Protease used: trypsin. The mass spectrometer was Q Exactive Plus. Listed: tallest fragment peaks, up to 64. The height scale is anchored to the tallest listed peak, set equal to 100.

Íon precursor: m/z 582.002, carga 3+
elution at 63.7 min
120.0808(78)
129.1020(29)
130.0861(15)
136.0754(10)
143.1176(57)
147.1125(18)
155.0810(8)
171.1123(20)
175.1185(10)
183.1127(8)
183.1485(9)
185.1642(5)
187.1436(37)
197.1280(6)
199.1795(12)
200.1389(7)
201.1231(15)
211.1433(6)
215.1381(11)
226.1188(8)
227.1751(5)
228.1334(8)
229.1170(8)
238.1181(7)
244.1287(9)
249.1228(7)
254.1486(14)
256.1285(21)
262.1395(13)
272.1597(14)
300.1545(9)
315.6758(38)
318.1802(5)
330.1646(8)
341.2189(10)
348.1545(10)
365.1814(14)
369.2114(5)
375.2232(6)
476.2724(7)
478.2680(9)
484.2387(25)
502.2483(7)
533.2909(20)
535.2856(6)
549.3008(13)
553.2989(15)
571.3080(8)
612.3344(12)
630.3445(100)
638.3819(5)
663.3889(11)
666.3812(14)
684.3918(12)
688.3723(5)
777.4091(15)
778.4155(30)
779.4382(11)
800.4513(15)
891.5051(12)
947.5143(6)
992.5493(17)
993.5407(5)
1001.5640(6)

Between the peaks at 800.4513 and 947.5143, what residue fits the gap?
The interval measures 147.0630 and matches phenylalanine (F), residue mass 147.0684.

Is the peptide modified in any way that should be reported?
No.

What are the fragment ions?
120.0808 = immonium F, 129.1020 = y(1)-H2O+, 130.0861 = y(1)-NH3+, 143.1176 = GL-CO internal, 147.1125 = y(1)+, 155.0810 = PG internal, 171.1123 = GL internal, 183.1485 = LP-CO internal, 187.1436 = TL-CO internal, 197.1280 = TL-H2O internal, 199.1795 = IL-CO internal, 201.1231 = a(2)+, 211.1433 = LP internal, 215.1381 = TL internal, 227.1751 = IL internal, 229.1170 = b(2)+, 238.1181 = PGT-H2O internal, 244.1287 = y(2)-H2O+, 254.1486 = GTL-H2O internal, 256.1285 = PGT internal, 262.1395 = y(2)+, 272.1597 = GTL internal, 315.6758 = y(6)++, 318.1802 = LFG internal, 330.1646 = TLD internal, 369.2114 = LPGT internal, 375.2232 = y(3)+, 476.2724 = y(4)+, 484.2387 = PGTLD internal, 533.2909 = y(5)+, 553.2989 = b(5)-H2O+, 571.3080 = b(5)+, 612.3344 = y(6)-H2O+, 630.3445 = y(6)+, 666.3812 = b(6)-H2O+, 684.3918 = b(6)+, 800.4513 = y(8)+, 947.5143 = y(9)+, 1001.5640 = b(9)+

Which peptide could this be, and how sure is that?
- EVDKVILFGLPGTLDK (near certain)